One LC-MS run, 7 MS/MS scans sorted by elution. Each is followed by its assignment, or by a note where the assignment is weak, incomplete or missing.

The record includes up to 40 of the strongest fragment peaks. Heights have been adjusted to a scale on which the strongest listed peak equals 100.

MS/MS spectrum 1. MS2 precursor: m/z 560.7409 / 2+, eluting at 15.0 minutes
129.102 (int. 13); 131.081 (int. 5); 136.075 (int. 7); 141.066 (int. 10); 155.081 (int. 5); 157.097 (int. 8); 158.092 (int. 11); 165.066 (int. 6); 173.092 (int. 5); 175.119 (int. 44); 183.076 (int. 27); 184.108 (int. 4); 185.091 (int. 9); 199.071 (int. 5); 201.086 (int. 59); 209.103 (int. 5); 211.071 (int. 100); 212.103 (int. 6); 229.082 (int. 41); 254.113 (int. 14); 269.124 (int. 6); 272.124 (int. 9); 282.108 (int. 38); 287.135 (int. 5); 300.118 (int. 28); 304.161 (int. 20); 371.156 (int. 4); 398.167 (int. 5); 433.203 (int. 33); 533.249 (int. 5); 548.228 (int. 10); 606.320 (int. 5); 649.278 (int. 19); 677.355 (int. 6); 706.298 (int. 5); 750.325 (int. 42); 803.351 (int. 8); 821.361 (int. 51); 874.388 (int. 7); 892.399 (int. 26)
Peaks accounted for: int AT-H2O 155.081 | y1-NH3 158.092 | int AT 173.092 | y1 175.119 | a2 201.086 | b2-H2O 211.071 | b2 229.082 | a3 272.124 | b3-H2O 282.108 | y2-NH3 287.135 | b3 300.118 | y2 304.161 | b4 371.156 | y3 433.203 | y4 548.228 | y5 649.278 | y6 750.325 | y7-H2O 803.351 | y7 821.361 | y8-H2O 874.388 | y8 892.399
Peptide call: (+26.02)-DSAATTDEER
Match confidence: 0.85
Precursor error: -0.7 ppm
Intensity explained: 79%

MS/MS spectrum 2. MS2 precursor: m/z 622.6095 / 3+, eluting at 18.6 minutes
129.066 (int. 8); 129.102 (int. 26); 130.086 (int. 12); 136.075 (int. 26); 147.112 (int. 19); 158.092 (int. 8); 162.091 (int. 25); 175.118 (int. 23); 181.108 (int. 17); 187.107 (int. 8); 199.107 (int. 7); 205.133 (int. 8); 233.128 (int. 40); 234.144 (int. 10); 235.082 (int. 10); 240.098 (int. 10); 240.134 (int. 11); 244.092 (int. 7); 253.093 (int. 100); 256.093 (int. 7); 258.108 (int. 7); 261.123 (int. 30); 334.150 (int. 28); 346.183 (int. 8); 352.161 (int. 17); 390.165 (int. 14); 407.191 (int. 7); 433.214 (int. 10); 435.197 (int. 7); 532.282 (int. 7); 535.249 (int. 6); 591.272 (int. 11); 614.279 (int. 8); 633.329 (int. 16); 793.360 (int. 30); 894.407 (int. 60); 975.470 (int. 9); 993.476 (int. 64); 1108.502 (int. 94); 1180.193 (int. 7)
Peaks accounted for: y1-H2O 129.102 | y1-NH3 130.086 | imm(Y) 136.075 | y1 147.112 | a1 162.091 | a2 233.128 | y2 234.144 | b2 261.123 | b3 390.165 | y5 591.272
Peptide call: (+26.02)-YAEQQNEEEKNENSK
Match confidence: 0.40

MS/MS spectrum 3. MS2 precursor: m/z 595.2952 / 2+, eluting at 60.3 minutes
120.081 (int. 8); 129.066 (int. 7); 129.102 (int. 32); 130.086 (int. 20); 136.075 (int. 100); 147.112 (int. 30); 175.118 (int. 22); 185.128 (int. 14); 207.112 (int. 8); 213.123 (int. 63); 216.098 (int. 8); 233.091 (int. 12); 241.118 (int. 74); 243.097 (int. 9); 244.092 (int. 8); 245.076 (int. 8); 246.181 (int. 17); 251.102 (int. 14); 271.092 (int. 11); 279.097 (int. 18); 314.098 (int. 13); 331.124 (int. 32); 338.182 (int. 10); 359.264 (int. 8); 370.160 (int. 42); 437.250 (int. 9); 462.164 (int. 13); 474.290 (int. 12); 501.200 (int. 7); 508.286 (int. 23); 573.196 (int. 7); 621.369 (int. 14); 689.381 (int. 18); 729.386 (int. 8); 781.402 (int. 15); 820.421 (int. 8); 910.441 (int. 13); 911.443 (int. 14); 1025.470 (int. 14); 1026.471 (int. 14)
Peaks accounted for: y1-H2O 129.102 | y1-NH3 130.086 | y1 147.112 | a2 213.123 | int SQ 216.098 | b2 241.118 | int QD 244.092 | int DE 245.076 | y2 246.181 | int SQD 331.124 | y3 359.264 | b3 370.160 | int MSQD 462.164 | y4 474.290 | b4 501.200 | y6 689.381 | y7 820.421
Peptide call: (+26.02)-VDEMSQDIVK
Match confidence: 0.90
Precursor error: +5.2 ppm
Intensity explained: 52%

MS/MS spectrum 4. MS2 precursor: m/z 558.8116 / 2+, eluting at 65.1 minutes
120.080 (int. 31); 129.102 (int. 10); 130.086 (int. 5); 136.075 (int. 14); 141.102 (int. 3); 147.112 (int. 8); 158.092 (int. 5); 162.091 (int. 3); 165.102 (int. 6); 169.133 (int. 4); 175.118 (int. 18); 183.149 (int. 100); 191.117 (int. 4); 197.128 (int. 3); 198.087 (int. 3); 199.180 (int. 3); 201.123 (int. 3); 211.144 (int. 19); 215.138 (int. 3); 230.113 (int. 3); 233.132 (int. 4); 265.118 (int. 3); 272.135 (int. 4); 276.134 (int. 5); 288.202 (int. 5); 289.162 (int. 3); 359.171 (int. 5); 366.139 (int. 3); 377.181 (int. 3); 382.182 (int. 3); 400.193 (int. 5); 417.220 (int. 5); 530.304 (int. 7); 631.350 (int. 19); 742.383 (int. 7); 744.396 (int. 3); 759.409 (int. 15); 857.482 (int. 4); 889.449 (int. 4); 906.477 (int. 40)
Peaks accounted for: imm(F) 120.080 | y1-NH3 158.092 | y1 175.118 | a2 183.149 | int TI-H2O 197.128 | b2 211.144 | int TI 215.138 | int QT 230.113 | y2-NH3 272.135 | int FQ 276.134 | y2 289.162 | int FQT-H2O 359.171 | int FQT 377.181 | y3-NH3 400.193 | y3 417.220 | y4 530.304 | y5 631.350 | y6-NH3 742.383 | y6 759.409 | y7-NH3 889.449 | y7 906.477
Peptide call: (+26.02)-AIFQTIQNR
Match confidence: 0.80

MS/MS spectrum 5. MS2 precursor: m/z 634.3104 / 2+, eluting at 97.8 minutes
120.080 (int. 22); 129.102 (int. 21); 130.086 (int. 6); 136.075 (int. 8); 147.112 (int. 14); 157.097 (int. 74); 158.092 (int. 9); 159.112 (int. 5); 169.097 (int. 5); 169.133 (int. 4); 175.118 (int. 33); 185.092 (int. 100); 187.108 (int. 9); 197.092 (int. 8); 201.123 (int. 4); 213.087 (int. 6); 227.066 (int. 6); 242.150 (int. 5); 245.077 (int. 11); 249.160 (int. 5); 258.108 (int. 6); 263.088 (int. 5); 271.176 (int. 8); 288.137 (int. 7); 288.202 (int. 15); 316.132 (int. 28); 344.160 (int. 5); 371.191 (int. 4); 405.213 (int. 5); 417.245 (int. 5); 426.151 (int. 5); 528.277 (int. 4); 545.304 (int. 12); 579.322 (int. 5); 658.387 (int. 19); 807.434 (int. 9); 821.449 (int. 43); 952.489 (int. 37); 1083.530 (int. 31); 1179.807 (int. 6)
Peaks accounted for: imm(Y) 136.075 | a2 157.097 | y1-NH3 158.092 | y1 175.118 | b2 185.092 | int IQ 242.150 | int QE 258.108 | int MM 263.088 | y2-NH3 271.176 | a3 288.137 | y2 288.202 | b3 316.132 | int IQE 371.191 | int YIQ 405.213 | y3 417.245 | int MMY 426.151 | y4-NH3 528.277 | y4 545.304 | y5 658.387 | y6 821.449 | y7 952.489 | y8 1083.530
Peptide call: (+26.02)-SAMMYIQELR
Match confidence: 0.80

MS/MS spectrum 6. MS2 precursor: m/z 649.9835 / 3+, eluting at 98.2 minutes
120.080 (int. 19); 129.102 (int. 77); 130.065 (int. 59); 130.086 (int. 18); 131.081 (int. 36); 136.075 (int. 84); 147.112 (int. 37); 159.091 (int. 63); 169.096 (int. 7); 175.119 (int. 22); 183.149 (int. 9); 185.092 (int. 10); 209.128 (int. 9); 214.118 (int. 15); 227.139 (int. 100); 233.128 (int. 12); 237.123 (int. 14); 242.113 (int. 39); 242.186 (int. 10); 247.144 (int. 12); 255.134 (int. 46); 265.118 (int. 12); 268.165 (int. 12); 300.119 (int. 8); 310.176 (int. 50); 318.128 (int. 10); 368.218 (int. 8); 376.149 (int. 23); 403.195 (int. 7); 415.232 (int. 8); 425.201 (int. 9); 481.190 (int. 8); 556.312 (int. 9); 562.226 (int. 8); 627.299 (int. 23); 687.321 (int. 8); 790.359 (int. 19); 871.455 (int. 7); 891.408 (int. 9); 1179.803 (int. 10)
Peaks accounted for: y1-H2O 129.102 | y1-NH3 130.086 | imm(Y) 136.075 | y1 147.112 | imm(W) 159.091 | a2 227.139 | b2-H2O 237.123 | int IK 242.186 | b2 255.134 | int TY 265.118 | int TTD-H2O 300.119 | y2 310.176 | int TTD 318.128 | b3 368.218 | int PYD 376.149 | y3 425.201 | int YTTD 481.190 | int PYDW 562.226 | y5 627.299 | y6 790.359 | b7 871.455 | y7 891.408
Peptide call: (+26.02)-EVIKPYDWTYTTDYK
Match confidence: 0.85
Precursor error: -0.8 ppm
Intensity explained: 68%

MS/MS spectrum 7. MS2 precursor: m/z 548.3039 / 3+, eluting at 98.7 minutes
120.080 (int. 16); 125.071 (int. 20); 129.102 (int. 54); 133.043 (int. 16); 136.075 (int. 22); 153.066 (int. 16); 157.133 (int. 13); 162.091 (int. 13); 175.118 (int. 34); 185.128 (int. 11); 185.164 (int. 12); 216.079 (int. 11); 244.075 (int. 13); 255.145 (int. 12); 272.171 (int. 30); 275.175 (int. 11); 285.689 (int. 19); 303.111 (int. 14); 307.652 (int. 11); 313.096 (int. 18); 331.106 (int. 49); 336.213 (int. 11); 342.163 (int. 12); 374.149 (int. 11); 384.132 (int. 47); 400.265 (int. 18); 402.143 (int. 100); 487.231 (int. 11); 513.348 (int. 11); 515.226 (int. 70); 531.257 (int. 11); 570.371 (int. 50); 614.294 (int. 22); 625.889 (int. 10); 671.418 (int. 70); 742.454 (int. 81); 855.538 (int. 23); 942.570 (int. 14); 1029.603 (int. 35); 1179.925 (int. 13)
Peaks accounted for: imm(C(cam)) 133.043 | int AL-CO 157.133 | y1 175.118 | int AL 185.128 | a2 216.079 | b2 244.075 | y2-NH3 255.145 | y2 272.171 | y5²⁺ 285.689 | a3 303.111 | b3-H2O 313.096 | b3 331.106 | y6²⁺ 336.213 | a4 374.149 | b4-H2O 384.132 | y3 400.265 | b4 402.143 | a5 487.231 | y4 513.348 | b5 515.226 | y5 570.371 | b6 614.294 | y6 671.418 | y7 742.454 | y8 855.538 | y9 942.570 | y10 1029.603
Peptide call: (+26.02)-C(+57.02)GSALVSSLATGLKPR
Match confidence: 0.90
Precursor error: +1.6 ppm
Intensity explained: 79%

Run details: The sample derives from Homo sapiens. The study characterises S656, a molecular glue degrader that drives CRL4-dependent degradation of cyclin K, found in a phenotypic screen of primary acute myeloid leukemia specimens. Whole-proteome mass spectrometry compared OCI-AML5 cells treated for 5 hours with 8 µM S656 or DMSO vehicle in biological triplicate. OCI-AML5 cells treated with DMSO or 8 µM S656 for 5 h, lysed in Triton X-100 buffer, trypsin digested; Q Exactive HF with FAIMS stepping six compensation voltages, m/z 540-661 window; PEAKS X Pro and DEP analysis. Recorded for this sample: strain: OCI-AML5; material: cells. Digestion enzyme: trypsin. These are HCD spectra acquired on Q Exactive HF.